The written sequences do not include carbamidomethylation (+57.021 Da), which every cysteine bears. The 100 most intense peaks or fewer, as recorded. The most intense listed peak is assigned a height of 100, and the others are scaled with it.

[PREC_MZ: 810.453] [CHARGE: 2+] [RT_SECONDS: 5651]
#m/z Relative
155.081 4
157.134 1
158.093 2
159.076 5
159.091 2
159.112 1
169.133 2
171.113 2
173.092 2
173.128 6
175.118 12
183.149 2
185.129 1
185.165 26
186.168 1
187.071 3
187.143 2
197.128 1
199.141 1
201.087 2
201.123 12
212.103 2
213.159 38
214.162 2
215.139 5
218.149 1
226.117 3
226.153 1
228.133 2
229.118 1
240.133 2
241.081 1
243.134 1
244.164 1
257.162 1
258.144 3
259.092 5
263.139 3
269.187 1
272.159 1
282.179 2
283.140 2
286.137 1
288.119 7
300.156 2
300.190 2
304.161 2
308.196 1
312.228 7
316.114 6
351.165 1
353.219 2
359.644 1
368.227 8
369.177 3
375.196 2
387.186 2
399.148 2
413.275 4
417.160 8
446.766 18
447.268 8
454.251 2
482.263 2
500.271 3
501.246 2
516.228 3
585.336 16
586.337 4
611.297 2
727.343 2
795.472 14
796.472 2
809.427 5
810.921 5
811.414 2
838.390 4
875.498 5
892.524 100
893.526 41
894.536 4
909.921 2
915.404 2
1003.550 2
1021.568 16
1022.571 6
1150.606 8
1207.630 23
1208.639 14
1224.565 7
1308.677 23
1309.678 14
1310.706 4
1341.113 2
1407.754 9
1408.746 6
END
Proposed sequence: LVVTGEEPPLPLAER - secure, 99%
Modifications: none | Formula: C73H122N18O23 | Bond coverage: 11 of 14 | Protein match: Peptidase M15A C-terminal domain-containing protein (SPO1288, Q5LTX2) | Protein positions: 180-194 | Protein's organism: Ruegeria pomeroyi | Neutral mass: 1618.891 Da | Residues the ladder does not order: L1-V2, P9-L10, P11-L12
Peak assignments:
| m/z | ion |
|---|---|
| 157.134 | LA-CO internal |
| 158.093 | y1-NH3 |
| 159.076 | TG internal |
| 173.092 | AE-CO internal |
| 173.128 | VT-CO internal |
| 175.118 | y1 |
| 185.129 | LA internal |
| 185.165 | a2 |
| 186.168 | a2 M+1 |
| 187.071 | GE internal |
| 201.087 | AE internal |
| 201.123 | VT internal |
| 213.159 | b2 |
| 214.162 | b2 M+1 |
| 240.133 | VTG-H2O internal |
| 241.081 | EE-H2O internal |
| 258.144 | VTG internal |
| 259.092 | EE internal |
| 282.179 | PLA internal |
| 288.119 | TGE internal |
| 300.190 | VVT internal |
| 304.161 | y2 |
| 308.196 | PPL internal |
| 312.228 | b3 |
| 316.114 | GEE internal |
| 375.196 | y3 |
| 387.186 | VTGE internal |
| 413.275 | b4 |
| 417.160 | TGEE internal |
| 446.766 | y8^2+ |
| 447.268 | y8^2+ M+1 |
| 585.336 | y5 |
| 586.337 | y5 M+1 |
| 795.472 | y7 |
| 796.472 | y7 M+1 |
| 875.498 | y8-NH3 |
| 892.524 | y8 |
| 893.526 | y8 M+1 |
| 894.536 | y8 M+2 |
| 1003.550 | y9-H2O |
| 1021.568 | y9 |
| 1022.571 | y9 M+1 |
| 1150.606 | y10 |
| 1207.630 | y11 |
| 1208.639 | y11 M+1 |
| 1308.677 | y12 |
| 1309.678 | y12 M+1 |
| 1407.754 | y13 |
| 1408.746 | y13 M+1 |

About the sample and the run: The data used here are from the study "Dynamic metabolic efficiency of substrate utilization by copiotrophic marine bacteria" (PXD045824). The study covers Alteromonas macleodii and Ruegeria pomeroyi DSS-3. Digestion enzyme: trypsin. The mass spectrometer was Orbitrap Fusion.